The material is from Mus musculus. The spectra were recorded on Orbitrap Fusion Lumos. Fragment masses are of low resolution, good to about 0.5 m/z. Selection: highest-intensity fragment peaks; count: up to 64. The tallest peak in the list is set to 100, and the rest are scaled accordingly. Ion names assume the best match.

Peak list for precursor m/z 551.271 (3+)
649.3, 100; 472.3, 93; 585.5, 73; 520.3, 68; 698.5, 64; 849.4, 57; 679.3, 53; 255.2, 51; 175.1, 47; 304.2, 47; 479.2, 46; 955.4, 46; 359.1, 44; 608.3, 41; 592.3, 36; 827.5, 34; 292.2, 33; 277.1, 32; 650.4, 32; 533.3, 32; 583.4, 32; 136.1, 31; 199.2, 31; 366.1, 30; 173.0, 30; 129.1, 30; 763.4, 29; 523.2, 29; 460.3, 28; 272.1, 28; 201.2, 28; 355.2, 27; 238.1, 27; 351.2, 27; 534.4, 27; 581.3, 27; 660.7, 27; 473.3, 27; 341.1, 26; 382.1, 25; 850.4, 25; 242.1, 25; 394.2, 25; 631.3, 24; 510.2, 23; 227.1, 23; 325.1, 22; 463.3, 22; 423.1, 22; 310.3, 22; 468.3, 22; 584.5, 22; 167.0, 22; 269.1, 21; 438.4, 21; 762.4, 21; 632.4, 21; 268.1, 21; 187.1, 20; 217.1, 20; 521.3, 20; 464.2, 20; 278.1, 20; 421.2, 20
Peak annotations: y1 at 175.1 | y2 at 304.2 | y3^2 at 217.1 | y4 at 520.3 | y5 at 649.3 | y6 at 762.4 | y7 at 849.4 | y5-H2O at 631.3 | b3-H3PO4 at 238.1 | b5-H3PO4 at 479.2 | b6-H3PO4 at 592.3 | y4 13C at 521.3 | y5 13C at 650.4 | y7 13C at 850.4
Peptide matches:
  S[Phospho]PAQILISLESEER - 99%
Modifications: phosphorylation on S1 | Formula: C67H115N18O28P | Calculated monoisotopic mass: 1650.7866 Da | Intensity explained: 27% | Cleavages seen: 7 of 13 | Protein match: Dystrophin (Dmd, P11531) | Location: 3483-3496 | Organism: Mus musculus